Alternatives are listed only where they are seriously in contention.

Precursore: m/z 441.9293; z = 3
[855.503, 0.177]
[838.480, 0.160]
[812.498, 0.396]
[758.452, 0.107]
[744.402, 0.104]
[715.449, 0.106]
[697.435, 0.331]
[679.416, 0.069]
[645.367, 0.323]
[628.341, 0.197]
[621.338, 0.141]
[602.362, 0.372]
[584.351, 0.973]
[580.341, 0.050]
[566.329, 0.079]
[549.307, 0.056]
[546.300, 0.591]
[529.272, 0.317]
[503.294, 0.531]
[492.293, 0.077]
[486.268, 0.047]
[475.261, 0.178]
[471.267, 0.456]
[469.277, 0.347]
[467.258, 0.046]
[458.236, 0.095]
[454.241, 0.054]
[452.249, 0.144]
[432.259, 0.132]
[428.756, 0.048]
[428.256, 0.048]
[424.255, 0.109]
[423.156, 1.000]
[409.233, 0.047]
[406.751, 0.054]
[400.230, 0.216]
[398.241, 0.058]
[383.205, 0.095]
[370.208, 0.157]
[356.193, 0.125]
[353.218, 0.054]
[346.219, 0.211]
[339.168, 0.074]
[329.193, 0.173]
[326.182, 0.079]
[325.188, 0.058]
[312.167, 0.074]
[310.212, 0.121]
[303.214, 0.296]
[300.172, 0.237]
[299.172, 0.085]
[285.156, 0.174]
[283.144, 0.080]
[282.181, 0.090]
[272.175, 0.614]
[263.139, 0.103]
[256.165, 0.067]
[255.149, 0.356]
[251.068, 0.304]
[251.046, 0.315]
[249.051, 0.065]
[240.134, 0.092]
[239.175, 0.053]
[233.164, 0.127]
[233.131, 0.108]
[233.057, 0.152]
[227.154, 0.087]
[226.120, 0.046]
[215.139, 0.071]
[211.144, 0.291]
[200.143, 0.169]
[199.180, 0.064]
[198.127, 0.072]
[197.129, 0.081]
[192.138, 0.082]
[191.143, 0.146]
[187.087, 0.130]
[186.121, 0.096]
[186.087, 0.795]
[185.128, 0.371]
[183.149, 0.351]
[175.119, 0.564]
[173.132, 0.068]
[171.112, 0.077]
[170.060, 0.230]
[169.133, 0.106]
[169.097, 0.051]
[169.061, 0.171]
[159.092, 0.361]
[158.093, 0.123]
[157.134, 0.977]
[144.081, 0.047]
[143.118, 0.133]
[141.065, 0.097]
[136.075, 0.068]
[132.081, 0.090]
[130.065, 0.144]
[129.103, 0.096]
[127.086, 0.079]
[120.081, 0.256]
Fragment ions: 175.119 = y1+, 346.219 = y2+, 475.261 = y3+, 546.300 = y4+, 645.367 = y5+, 758.452 = y6+, 855.503 = y7+, 428.256 = y7++, 185.128 = b2+, 256.165 = b3+, 370.208 = b4+, 469.277 = b5+, 566.329 = b6+, 679.416 = b7+, 158.093 = y1-NH3+, 329.193 = y2-NH3+, 458.236 = y3-NH3+, 529.272 = y4-NH3+, 628.341 = y5-NH3+, 838.480 = y7-NH3+, 452.249 = b5-NH3+, 549.307 = b6-NH3+, 157.134 = a2+, 285.156 = internal ANV, 299.172 = internal IAN, 310.212 = internal VPL, 398.241 = internal IANV, 424.255 = internal NVPL, 428.756 = y7++ M+1
Rank 1: AIANVPLVAEK(carb)R (confidence 90%)
Modified residues: carbamylation on K11; Monoisotopic mass: 1322.7670 Da; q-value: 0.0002; Measured neutral mass: 1322.766 Da; Order not shown by the fragments: A1-I2

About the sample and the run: The protein sample was treated with trypsin for digestion.